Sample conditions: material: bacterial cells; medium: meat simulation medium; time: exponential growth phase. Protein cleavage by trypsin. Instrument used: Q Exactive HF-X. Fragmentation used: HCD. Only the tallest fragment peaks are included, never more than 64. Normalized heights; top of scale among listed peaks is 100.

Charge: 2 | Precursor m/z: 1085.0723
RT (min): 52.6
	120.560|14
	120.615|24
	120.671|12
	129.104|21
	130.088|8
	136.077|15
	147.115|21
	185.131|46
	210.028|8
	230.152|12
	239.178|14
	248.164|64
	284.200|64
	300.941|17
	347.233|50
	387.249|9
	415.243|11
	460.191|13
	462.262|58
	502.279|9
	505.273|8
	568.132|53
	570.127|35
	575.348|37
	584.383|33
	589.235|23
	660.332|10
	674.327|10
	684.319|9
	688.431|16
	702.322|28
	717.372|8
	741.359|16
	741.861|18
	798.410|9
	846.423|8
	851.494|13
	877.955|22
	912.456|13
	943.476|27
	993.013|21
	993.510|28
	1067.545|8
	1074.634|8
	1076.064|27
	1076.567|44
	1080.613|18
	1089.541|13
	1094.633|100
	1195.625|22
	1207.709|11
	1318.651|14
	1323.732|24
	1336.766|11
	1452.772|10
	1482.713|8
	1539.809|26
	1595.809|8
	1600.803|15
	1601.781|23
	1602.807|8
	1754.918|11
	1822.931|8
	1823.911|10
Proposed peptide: LAVMSQSEKDTQYLLDVTK (0.99)
Elemental formula: C94H157N23O33S
Theoretical neutral mass: 2168.1035 Da
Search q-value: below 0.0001
Protein: 3-dehydroquinate dehydratase (KII88_07785, A0AB35G0G2)
Residues: 218-236
Stretches of unproven order: L1-A2, T11-Q12
Labelled peaks: y1-18 = 129.104 | y1-17 = 130.088 | immonium Y = 136.077 | y1 = 147.115 | b2 = 185.131 | y2-18 = 230.152 | y2 = 248.164 | b3 = 284.200 | y3 = 347.233 | a4 = 387.249 | b4 = 415.243 | y4 = 462.262 | b5 = 502.279 | internal YLLD = 505.273 | y5 = 575.348 | y6 = 688.431 | b7 = 717.372 | b13^2+ = 741.359 | b13^2+ isotope = 741.861 | b8 = 846.423 | y7 = 851.494 | y15^2+ = 877.955 | y16^2+ = 943.476 | y17^2+ = 993.013 | y17^2+ isotope = 993.510 | prec-18^2+ = 1076.064 | prec-17^2+ = 1076.567 | y9 = 1080.613 | b10 = 1089.541 | y10 = 1195.625 | b12 = 1318.651 | y11 = 1323.732 | y12 = 1452.772 | y13 = 1539.809 | y15 = 1754.918 | b16 = 1822.931